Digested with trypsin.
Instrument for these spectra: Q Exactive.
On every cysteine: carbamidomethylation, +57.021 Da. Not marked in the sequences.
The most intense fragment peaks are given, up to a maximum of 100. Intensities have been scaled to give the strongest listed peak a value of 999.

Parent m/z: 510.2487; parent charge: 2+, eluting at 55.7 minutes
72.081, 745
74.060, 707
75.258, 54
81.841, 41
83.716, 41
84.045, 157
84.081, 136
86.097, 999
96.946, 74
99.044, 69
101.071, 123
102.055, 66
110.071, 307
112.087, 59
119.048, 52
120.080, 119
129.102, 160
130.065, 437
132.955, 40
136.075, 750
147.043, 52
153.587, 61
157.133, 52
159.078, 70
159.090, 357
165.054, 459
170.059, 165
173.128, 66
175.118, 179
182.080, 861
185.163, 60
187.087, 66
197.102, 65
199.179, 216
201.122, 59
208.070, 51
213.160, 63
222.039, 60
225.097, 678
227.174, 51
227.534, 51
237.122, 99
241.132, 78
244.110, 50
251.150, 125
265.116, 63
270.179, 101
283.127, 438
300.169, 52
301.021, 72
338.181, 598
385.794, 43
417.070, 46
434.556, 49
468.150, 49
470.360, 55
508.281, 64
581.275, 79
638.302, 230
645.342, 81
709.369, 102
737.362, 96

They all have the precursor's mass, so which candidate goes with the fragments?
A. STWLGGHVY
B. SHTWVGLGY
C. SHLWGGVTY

Answer C: SHLWGGVTY.

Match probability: 99%
Peak identities: 72.081 [immonium V] | 74.060 [immonium T] | 86.097 [immonium L/I] | 110.071 [immonium H] | 136.075 [immonium Y] | 159.090 [immonium W] | 173.128 [int(VT-CO)] | 182.080 [y(1)] | 197.102 [a(2)] | 201.122 [int(VT)] | 225.097 [b(2)] | 251.150 [int(HL)] | 265.116 [y(2)-H2O] | 283.127 [y(2)] | 300.169 [int(LW)] | 338.181 [b(3)] | 581.275 [b(5)] | 638.302 [b(6)] | 737.362 [b(7)]